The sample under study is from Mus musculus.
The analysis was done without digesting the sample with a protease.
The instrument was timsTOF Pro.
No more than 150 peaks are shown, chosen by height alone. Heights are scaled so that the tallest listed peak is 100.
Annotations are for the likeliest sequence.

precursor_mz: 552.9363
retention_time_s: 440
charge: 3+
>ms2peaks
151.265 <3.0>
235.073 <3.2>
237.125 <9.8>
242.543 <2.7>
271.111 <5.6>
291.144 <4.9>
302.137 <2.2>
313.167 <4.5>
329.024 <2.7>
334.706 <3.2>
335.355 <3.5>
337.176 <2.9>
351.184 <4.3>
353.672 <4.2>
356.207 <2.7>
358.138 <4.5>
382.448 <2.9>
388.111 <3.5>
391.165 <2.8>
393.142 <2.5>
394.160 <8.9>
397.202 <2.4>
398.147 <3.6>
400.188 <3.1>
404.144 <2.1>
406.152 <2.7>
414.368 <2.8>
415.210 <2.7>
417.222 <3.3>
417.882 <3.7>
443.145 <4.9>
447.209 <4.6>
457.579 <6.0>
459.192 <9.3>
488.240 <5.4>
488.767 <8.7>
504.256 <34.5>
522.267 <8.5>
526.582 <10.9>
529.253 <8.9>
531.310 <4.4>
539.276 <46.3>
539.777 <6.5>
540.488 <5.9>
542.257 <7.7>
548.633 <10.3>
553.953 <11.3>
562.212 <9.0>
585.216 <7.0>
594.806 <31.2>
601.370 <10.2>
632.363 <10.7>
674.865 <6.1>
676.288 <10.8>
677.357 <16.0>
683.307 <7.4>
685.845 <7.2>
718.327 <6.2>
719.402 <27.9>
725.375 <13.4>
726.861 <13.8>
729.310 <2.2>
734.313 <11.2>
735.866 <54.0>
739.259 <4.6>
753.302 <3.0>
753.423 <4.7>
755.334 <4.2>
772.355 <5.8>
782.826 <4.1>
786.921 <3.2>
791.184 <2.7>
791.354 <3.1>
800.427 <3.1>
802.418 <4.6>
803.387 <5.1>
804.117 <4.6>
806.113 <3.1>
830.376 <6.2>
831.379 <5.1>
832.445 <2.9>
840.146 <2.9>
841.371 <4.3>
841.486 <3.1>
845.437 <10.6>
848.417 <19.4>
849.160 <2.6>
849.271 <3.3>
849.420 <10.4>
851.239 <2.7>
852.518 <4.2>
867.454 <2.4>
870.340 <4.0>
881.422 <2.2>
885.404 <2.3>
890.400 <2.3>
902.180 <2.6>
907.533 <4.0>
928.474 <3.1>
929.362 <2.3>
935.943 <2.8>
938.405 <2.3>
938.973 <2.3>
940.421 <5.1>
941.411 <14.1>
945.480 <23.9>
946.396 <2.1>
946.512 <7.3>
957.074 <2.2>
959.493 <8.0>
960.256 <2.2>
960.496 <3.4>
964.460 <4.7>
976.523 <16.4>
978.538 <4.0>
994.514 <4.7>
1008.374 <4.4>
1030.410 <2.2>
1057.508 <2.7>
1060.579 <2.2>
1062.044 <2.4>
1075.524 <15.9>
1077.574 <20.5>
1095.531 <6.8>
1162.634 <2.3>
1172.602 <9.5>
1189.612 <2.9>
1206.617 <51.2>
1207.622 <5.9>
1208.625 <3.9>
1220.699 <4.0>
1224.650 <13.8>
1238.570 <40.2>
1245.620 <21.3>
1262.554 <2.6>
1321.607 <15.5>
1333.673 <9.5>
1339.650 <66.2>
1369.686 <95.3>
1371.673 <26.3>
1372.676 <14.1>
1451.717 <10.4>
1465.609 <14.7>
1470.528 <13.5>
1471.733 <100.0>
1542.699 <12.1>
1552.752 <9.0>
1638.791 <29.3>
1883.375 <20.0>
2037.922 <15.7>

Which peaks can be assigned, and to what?
504.256 = y4 | 632.363 = y5 | 719.402 = y6 | 976.523 = y8 | 488.767 = y8 2+ | 1077.574 = y9 | 1206.617 = y10 | 1369.686 = y11 | 735.866 = y12 2+ | 938.405 = b8 | 959.493 = y8-NH3 | 594.806 = y10-H2O 2+ | 726.861 = y12-H2O 2+ | 562.212 = b5-H2O | 791.354 = b7-H2O | 394.160 = internal-TYE | 960.496 = y8-NH3 iso1 | 1207.622 = y10 iso1 | 1208.625 = y10 iso2

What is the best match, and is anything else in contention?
{"DATYETKESKKEDL": 0.99}

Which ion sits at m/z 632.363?
At m/z 632.363 the ion is y5, which denotes the last 5 residues (KKEDL), charge 1+.

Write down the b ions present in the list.
b8.